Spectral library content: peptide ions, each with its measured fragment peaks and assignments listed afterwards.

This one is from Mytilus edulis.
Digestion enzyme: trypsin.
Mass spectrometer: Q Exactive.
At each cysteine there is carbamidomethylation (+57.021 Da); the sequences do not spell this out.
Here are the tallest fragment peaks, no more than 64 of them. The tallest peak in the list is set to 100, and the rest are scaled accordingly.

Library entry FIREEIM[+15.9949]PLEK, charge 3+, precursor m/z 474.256
BEGIN PEAKS
(102.055,8) immonium E
(103.054,7)
(110.071,12)
(120.081,100) immonium F
(129.102,34) y1-H2O
(130.086,15) y1-NH3
(136.075,37)
(147.113,24) y1
(175.119,11)
(183.149,28) PL-CO internal
(197.128,5)
(211.144,18) PL internal
(215.139,6)
(233.164,23) a2
(240.134,9)
(243.649,7) y4(2+)
(244.166,11)
(249.159,7)
(258.144,36) y2-H2O
(276.154,28) y2
(285.167,5)
(324.178,9)
(338.174,5) b5(2+)
(340.187,18) PLE internal
(371.715,7)
(373.218,6)
(380.721,16)
(387.198,5)
(389.238,14) y3
(415.193,7) REE internal
(417.261,9) b3
(436.233,8)
(440.213,6)
(446.918,5)
(452.922,19) precursor-CH4SO(3+)
(456.260,8)
(469.287,8)
(470.766,5)
(486.291,61) y4
(500.279,6)
(518.308,6) a4
(527.308,8)
(528.276,11) IREE internal
(546.302,10) b4
(548.803,6) y9-CH4SO(2+)
(554.376,5)
(569.332,16) y5-CH4SO
(580.803,7) y9(2+)
(591.827,6)
(605.345,10) y10-CH4SO(2+)
(605.832,8)
(614.834,11)
(633.330,14) y5
(637.340,5) y10(2+)
(647.349,31) a5
(675.344,98) b5
(677.343,5)
(706.395,5)
(742.421,7)
(760.440,11)
(770.411,9) b6-H2O
(788.426,43) b6
(821.428,9)
(935.462,6) b7
END PEAKS
Conf.: confident, 99%

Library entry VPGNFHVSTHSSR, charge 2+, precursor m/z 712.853
BEGIN PEAKS
(110.071,28) immonium H
(129.102,36)
(130.196,5)
(138.054,10)
(147.112,7)
(150.665,6)
(155.081,6) PG internal
(169.133,10) a2
(175.118,22) y1
(183.150,7)
(184.912,5)
(200.102,8)
(211.145,6)
(237.135,6) HV internal
(244.165,10)
(267.115,7)
(269.124,29) PGN internal
(281.598,6)
(285.131,7) FH internal
(295.108,6)
(327.842,6)
(348.158,26)
(349.183,8) y3
(365.215,10)
(416.194,10) PGNF internal
(428.247,21)
(448.254,22)
(470.332,29)
(486.240,7) y4
(487.262,8)
(512.252,12)
(525.253,6)
(540.269,6)
(553.254,29)
(586.278,6) y10(2+)
(587.289,9) y5
(587.908,13)
(614.793,9) y11(2+)
(648.370,99)
(651.054,25)
(652.318,24) b6
(654.810,7) y12-NH3(2+)
(663.318,100) y12(2+)
(671.841,7)
(674.138,6)
(674.321,57) y6
(773.391,54) y7
(910.445,45) y8
(915.104,7)
(1057.512,10) y9
(1228.573,29) y11
(1326.664,7)
END PEAKS
Conf.: confident, 99%